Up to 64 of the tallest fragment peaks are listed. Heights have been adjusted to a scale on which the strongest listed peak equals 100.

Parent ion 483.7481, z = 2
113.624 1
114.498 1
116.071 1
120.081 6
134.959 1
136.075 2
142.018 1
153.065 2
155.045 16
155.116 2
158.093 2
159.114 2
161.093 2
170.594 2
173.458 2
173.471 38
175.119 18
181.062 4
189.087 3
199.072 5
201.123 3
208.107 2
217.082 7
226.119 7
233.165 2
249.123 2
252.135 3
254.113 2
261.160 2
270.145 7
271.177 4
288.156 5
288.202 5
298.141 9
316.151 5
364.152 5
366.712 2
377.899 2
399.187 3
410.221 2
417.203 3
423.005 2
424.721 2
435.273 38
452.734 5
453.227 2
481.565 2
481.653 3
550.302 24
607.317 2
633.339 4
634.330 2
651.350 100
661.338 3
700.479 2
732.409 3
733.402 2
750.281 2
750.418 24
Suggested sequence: SEVDKFNK
Posterior probability: 70%
Runners-up: something else (30%)
Fragment annotation:
651.350,y5+
750.418,y6+
298.141,b3-H2O+
217.082,b2+
120.081,Imm-F
316.151,b3+
199.072,b2-H2O+
288.156,a3+
633.339,y5-H2O+
189.087,a2+
732.409,y6-H2O+
634.330,y5-NH3+
261.160,y2+
733.402,y6-NH3+
366.712,y6-H2O++

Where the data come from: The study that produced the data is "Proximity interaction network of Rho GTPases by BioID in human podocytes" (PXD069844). Sample source (organism): Homo sapiens. Experimental condition: material: immortalized podocytes, streptavidin pulldown; treatment: BioID bait Cdc42; genotype: wild type. Digested with trypsin. MS/MS acquired on Orbitrap Fusion.